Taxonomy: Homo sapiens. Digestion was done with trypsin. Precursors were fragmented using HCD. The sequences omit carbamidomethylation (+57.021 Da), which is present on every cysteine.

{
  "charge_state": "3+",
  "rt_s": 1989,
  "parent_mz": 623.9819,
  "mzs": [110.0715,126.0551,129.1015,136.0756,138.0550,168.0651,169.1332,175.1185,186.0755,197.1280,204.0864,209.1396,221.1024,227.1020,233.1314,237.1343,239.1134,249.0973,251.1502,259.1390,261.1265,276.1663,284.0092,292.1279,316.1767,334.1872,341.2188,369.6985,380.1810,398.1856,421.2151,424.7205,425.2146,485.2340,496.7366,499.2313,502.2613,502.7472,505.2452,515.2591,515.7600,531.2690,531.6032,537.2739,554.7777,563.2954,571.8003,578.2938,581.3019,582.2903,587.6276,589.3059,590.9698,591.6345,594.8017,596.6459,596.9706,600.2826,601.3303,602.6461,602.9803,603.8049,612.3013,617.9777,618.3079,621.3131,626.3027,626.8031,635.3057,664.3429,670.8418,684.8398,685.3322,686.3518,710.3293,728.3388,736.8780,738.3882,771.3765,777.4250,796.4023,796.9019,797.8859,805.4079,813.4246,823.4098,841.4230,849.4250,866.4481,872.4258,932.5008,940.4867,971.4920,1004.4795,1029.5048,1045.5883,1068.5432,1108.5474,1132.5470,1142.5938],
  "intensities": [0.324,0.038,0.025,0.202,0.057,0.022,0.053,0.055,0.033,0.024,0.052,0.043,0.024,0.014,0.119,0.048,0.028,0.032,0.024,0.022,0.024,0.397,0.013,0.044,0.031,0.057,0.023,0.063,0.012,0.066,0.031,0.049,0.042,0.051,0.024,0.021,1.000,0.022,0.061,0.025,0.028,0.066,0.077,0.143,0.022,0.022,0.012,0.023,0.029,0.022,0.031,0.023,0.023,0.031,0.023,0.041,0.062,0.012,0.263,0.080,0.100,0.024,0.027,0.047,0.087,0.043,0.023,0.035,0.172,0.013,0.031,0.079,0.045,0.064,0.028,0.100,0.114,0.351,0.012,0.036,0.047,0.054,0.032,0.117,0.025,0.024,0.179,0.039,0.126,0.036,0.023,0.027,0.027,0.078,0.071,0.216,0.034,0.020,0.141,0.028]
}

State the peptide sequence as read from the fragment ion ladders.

Precursor (3+) at m/z 623.9819: neutral mass 1868.924 Da.

For the y series, read from the C-terminus and start from water plus a proton (19.018):
y1 175.1185: +156.1007 = R
y2 276.1663: +101.0478 = T
y4 502.2613: +226.0950 = a gap (could be E + P, in either order)
y5 601.3303: +99.0690 = V
y6 738.3882: +137.0579 = H
y7 866.4481: +128.0599 = Q
y8 1029.5048: +163.0567 = Y
y9 1142.5938: +113.0890 = L/I
From the last y ion up to MH+: 727.34 = residues not identified by this step

The b series goes from the N-terminus, and its starting value is a proton (1.007):
b2 261.1265: +260.1192 = a gap (could be L/I + M(+15.99), or P + Y, in either order)
b3 398.1856: +137.0591 = H
b4 499.2313: +101.0457 = T
b5 600.2826: +101.0513 = T
b6 728.3388: +128.0562 = Q
b7 841.4230: +113.0842 = L/I
b8 1004.4795: +163.0565 = Y
b9 1132.5470: +128.0675 = Q

Together the steps give [260.1192 Da]HTTQLYQHV[226.0950 Da]TR, with each open stretch written as its mass. L stands for leucine or isoleucine, which have the same mass.

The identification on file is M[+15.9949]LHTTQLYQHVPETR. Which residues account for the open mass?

M[+15.9949]L weighs 260.119, for the gap of 260.1192.
PE weighs 226.095, for the gap of 226.0950.
The peptide's calculated mass is 1868.920 Da.

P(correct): 0.99
Peak identities:
175.1185: y1
276.1663: y2
502.2613: y4
601.3303: y5
738.3882: y6
369.6985: y6++
866.4481: y7
1029.5048: y8
515.2591: y8++
1142.5938: y9
571.8003: y9++
686.3518: y11++
736.8780: y12++
805.4079: y13++
537.2739: y13+++
261.1265: b2
398.1856: b3
499.2313: b4
600.2826: b5
728.3388: b6
841.4230: b7
421.2151: b7++
1004.4795: b8
502.7472: b8++
1132.5470: b9
635.3057: b10++
684.8398: b11++
797.8859: b13++
259.1390: y2-NH3
485.2340: y4-NH3
849.4250: y7-NH3
424.7205: y7-H2O++
425.2146: y7-NH3++
796.4023: y13-H2O++
197.1280: b2-CH4SO
334.1872: b3-CH4SO
664.3429: b6-CH4SO
710.3293: b6-H2O
777.4250: b7-CH4SO
823.4098: b7-H2O
940.4867: b8-CH4SO
1068.5432: b9-CH4SO
626.3027: b10-H2O++
233.1314: a2
813.4246: a7
602.6461: prec-CH4SO+++
617.9777: prec-H2O+++
618.3079: prec-NH3+++
209.1396: int. HV-CO
221.1024: int. HT-H2O
227.1020: int. PE
237.1343: int. HV
239.1134: int. HT
251.1502: int. LH
292.1279: int. YQ
110.0715: imm. H
136.0756: imm. Y
515.7600: y8++ isotope
602.9803: prec-CH4SO+++ isotope
626.8031: b10-H2O++ isotope
796.9019: y13-H2O++ isotope